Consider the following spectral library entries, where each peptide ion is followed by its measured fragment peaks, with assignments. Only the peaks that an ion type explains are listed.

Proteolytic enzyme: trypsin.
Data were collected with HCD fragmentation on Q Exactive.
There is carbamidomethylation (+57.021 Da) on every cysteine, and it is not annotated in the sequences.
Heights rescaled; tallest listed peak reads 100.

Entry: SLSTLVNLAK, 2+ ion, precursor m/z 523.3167
74.061 3 = Imm-T;
84.081 10 = Imm-K-17;
86.097 84 = Imm-L/I;
87.056 7 = Imm-N;
129.102 15 = y1-18;
130.086 8 = y1-17;
147.113 10 = y1;
173.128 100 = a2;
183.112 4 = b2-18;
185.164 9 = internal-LV-28;
187.143 3 = internal-TL-28;
197.128 4 = internal-TL-18;
200.139 14 = y2-18;
201.123 29 = b2;
213.160 4 = internal-LV;
215.139 5 = internal-TL;
218.149 5 = y2;
228.134 5 = internal-NL;
288.154 2 = b3;
327.202 3 = internal-LVN;
331.235 2 = y3;
445.277 7 = y4;
544.344 9 = y5;
657.428 6 = y6;
758.473 5 = y7;
845.514 15 = y8
Confidence in the match: 99%

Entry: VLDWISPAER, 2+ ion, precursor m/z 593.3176
84.045 6 = Imm-E-18;
86.097 100 = Imm-L/I;
158.092 6 = y1-17;
159.092 13 = Imm-W;
175.119 39 = y1;
185.165 42 = a2;
213.160 18 = b2;
238.118 30 = internal-SPA-18;
256.129 6 = internal-SPA;
328.187 14 = b3;
369.214 8 = internal-ISPA;
415.197 6 = internal-LDW;
472.250 9 = y4;
559.284 33 = y5;
672.368 23 = y6;
858.447 14 = y7;
973.474 21 = y8
Confidence in the match: 99%

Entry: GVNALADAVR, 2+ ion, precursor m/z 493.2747
72.081 25 = Imm-V;
86.097 100 = Imm-L/I;
87.056 10 = Imm-N;
88.040 4 = Imm-D;
129.102 38 = a2;
157.097 7 = b2;
158.092 10 = y1-17;
175.119 23 = y1;
271.140 9 = b3;
299.171 4 = internal-NAL;
342.179 5 = b4;
345.224 9 = y3;
460.253 5 = y4;
531.289 22 = y5;
644.372 13 = y6;
715.414 4 = y7;
829.448 4 = y8
Confidence in the match: 99%

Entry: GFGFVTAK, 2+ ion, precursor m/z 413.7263
72.081 31 = Imm-V;
74.061 5 = Imm-T;
84.081 13 = Imm-K-17;
120.081 91 = Imm-F;
129.102 18 = y1-18;
130.086 5 = y1-17;
147.113 11 = y1;
177.102 100 = a2;
200.139 4 = y2-18;
201.123 6 = y2-17;
205.097 12 = b2;
218.150 7 = y2;
262.118 3 = b3;
304.165 4 = internal-GFV;
319.197 12 = y3;
418.266 6 = y4;
622.355 7 = y6
Confidence in the match: 99%